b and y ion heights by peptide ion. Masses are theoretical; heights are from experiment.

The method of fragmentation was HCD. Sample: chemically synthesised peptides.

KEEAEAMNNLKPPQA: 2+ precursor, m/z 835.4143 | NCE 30
218.114/0.020 = y2
258.145/0.020 = b2
315.166/0.180 = y3
387.187/0.020 = b3
412.219/1.000 = y4
458.225/0.020 = b4
540.314/0.060 = y5
587.267/0.040 = b5
658.304/0.040 = b6
678.335/0.040 = b12++
789.345/0.040 = b7
790.891/0.020 = b14++
881.484/0.020 = y8
903.388/0.030 = b8
1012.524/0.010 = y9
1017.431/0.030 = b9
1083.562/0.020 = y10
1130.515/0.080 = b10
1258.610/0.110 = b11

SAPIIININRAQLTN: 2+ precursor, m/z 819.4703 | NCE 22
133.061/0.100 = y1
159.076/0.020 = b2
234.108/0.480 = y2
256.129/0.140 = b3
347.193/0.390 = y3
369.213/0.380 = b4
475.251/0.150 = y4
482.297/0.460 = b5
546.288/0.100 = y5
595.381/0.200 = b6
646.378/0.330 = b12++
702.389/0.060 = y6
702.920/0.390 = b13++
709.424/0.100 = b7
740.436/1.000 = y13++
753.444/0.360 = b14++
816.432/0.350 = y7
822.508/0.130 = b8
929.516/0.180 = y8
1043.559/0.450 = y9
1092.652/0.180 = b10
1156.643/0.520 = y10
1163.690/0.190 = b11
1269.727/0.260 = y11
1291.748/0.370 = b12
1404.832/0.210 = b13

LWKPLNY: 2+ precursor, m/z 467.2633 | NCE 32
182.081/0.700 = y1
296.124/0.280 = y2
300.171/0.330 = b2
506.261/1.000 = y4
634.356/0.960 = y5
820.435/0.400 = y6

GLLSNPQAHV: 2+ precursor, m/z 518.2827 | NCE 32
171.113/0.280 = b2
255.145/0.340 = y2
276.150/0.060 = y5++
284.197/0.130 = b3
326.182/0.200 = y3
333.172/0.040 = y6++
371.229/0.050 = b4
433.230/0.030 = y8++
454.241/0.050 = y4
551.294/1.000 = y5
665.337/0.270 = y6
752.369/0.690 = y7
865.453/0.260 = y8

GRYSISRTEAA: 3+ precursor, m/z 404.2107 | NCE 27
161.092/0.050 = y2
214.130/0.010 = b2
377.193/0.010 = b3
410.725/0.030 = b7++
461.249/0.030 = b8++
464.225/0.130 = b4
525.770/1.000 = b9++
547.283/0.340 = y5
561.289/0.510 = b10++
577.309/0.020 = b5
634.315/0.190 = y6

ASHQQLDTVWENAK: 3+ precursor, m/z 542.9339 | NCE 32
147.113/0.040 = y1
159.076/0.010 = b2
218.150/0.050 = y2
276.630/0.030 = b5++
296.135/0.060 = b3
324.161/0.050 = y5++
332.193/0.190 = y3
333.172/0.010 = b6++
373.695/0.020 = y6++
390.685/0.050 = b7++
424.194/0.130 = b4
441.209/0.130 = b8++
461.235/0.240 = y4
552.253/0.280 = b5
647.315/1.000 = y5
648.304/0.300 = b11++
665.337/0.120 = b6
666.333/0.030 = y11++
705.326/0.010 = b12++
746.383/0.130 = y6
780.363/0.130 = b7
847.431/0.120 = y7
881.411/0.120 = b8
962.458/0.110 = y8
980.480/0.020 = b9

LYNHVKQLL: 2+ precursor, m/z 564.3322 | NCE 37
132.102/0.530 = y1
245.186/0.510 = y2
277.155/0.570 = b2
369.237/0.130 = y6++
373.245/0.080 = y3
378.214/0.140 = b6++
391.198/0.150 = b3
426.259/0.100 = y7++
442.243/0.380 = b7++
498.785/0.100 = b8++
501.340/0.500 = y4
507.790/0.080 = y8++
528.257/0.820 = b4
627.325/1.000 = b5
737.467/0.180 = y6
755.420/0.320 = b6
851.510/0.140 = y7
883.478/0.430 = b7
996.562/0.080 = b8

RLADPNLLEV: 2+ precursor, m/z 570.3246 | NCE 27
118.086/0.060 = y1
247.129/0.090 = y2
334.180/0.150 = b6++
360.213/0.060 = y3
390.722/0.420 = b7++
447.264/0.150 = b8++
456.257/0.250 = b4
511.785/0.090 = b9++
553.309/0.040 = b5
667.352/0.750 = b6
780.436/1.000 = b7
893.520/0.640 = b8
1022.563/0.180 = b9

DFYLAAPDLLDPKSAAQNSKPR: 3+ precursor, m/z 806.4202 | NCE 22
263.103/0.110 = b2
426.166/0.270 = b3
539.250/0.110 = b4
592.331/0.050 = y11++
610.287/0.140 = b5
649.844/0.020 = y12++
681.324/0.140 = b6
706.386/0.020 = y13++
762.928/0.030 = y14++
820.442/0.020 = y15++
868.968/1.000 = y16++
904.487/0.600 = y17++
940.005/0.820 = y18++
996.547/0.320 = y19++
1078.079/0.120 = y20++
1183.654/0.070 = y11